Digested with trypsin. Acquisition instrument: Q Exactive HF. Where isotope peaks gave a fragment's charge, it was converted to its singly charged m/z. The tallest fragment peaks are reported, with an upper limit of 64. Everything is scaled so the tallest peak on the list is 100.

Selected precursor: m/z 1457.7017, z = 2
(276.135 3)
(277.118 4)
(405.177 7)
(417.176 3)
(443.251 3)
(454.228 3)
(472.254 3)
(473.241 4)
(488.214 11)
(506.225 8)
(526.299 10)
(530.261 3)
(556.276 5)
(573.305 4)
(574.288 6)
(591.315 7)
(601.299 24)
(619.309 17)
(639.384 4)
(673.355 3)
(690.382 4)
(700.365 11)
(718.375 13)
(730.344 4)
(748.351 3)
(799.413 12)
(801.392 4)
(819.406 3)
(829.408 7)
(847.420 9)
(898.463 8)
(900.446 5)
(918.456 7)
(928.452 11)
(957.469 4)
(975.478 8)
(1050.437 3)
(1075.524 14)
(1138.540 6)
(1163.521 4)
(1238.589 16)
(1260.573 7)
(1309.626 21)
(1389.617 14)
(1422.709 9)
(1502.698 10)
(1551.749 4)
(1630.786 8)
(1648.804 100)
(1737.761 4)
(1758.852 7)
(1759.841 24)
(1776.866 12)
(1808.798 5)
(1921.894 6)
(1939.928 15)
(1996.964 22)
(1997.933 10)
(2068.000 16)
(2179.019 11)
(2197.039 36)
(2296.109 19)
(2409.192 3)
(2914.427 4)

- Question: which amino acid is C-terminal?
  K = lysine.

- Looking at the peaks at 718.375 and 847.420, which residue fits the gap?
  With a residue mass of 129.043, glutamate (E) matches the gap of 129.045.

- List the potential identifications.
  AGFETLVEAGYQPEIAYFEC[+57.0215]LHELK
P(correct): 99%

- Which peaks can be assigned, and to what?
  m/z 526.299: y4
m/z 639.384: y5
m/z 799.413: y6
m/z 928.452: y7
m/z 1075.524: y8
m/z 1238.589: y9
m/z 1309.626: y10
m/z 1422.709: y11
m/z 1551.749: y12
m/z 1648.804: y13
m/z 1776.866: y14
m/z 1939.928: y15
m/z 1996.964: y16
m/z 2068.000: y17
m/z 2197.039: y18
m/z 2296.109: y19
m/z 2409.192: y20
m/z 276.135: b3
m/z 405.177: b4
m/z 506.225: b5
m/z 619.309: b6
m/z 718.375: b7
m/z 847.420: b8
m/z 918.456: b9
m/z 975.478: b10
m/z 1138.540: b11
m/z 1630.786: y13-H2O
m/z 1758.852: y14-H2O
m/z 1759.841: y14-NH3
m/z 2179.019: y18-H2O
m/z 488.214: b5-H2O
m/z 601.299: b6-H2O
m/z 700.365: b7-H2O
m/z 829.408: b8-H2O
m/z 900.446: b9-H2O
m/z 957.469: b10-H2O
m/z 591.315: a6
m/z 690.382: a7
m/z 277.118: int FE
m/z 443.251: int ETLV
m/z 574.288: int PEIAY